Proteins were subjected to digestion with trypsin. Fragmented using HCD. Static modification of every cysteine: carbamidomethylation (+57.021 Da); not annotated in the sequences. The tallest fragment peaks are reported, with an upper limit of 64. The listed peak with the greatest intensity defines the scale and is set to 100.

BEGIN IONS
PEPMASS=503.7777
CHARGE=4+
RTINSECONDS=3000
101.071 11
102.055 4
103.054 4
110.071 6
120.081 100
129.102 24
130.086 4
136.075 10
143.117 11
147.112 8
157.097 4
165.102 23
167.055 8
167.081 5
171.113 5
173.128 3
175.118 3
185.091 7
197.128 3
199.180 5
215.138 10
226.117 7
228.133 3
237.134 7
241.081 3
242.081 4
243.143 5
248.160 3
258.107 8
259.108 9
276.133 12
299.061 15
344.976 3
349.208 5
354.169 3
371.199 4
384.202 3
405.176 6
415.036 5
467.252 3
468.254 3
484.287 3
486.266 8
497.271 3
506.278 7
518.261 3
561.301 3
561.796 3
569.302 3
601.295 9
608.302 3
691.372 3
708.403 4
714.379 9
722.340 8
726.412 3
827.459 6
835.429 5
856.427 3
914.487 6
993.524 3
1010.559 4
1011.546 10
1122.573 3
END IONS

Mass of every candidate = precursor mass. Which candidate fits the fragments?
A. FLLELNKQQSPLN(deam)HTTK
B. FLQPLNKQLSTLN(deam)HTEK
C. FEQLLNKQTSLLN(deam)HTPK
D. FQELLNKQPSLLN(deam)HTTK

D fits best.

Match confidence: very high
Fragment assignments:
* 101.071 = immonium Q
* 102.055 = immonium E
* 110.071 = immonium H
* 120.081 = immonium F
* 129.102 = y1-18
* 130.086 = y1-17
* 147.112 = y1
* 157.097 = internal-PS-28
* 167.081 = internal-PS-18
* 185.091 = internal-PS
* 226.117 = internal-QP
* 228.133 = internal-LN
* 243.143 = internal-NK
* 248.160 = y2
* 258.107 = internal-QE
* 259.108 = b2-17
* 276.133 = b2
* 349.208 = y3
* 405.176 = b3
* 468.254 = y4-18
* 484.287 = internal-LNKQ
* 486.266 = y4
* 497.271 = y9-18^2
* 506.278 = y9^2
* 518.261 = b4
* 561.301 = y10-18^2
* 561.796 = y10-17^2
* 601.295 = y5
* 691.372 = y12^2
* 714.379 = y6
* 827.459 = y7
* 914.487 = y8
* 1011.546 = y9
* 1122.573 = y10-17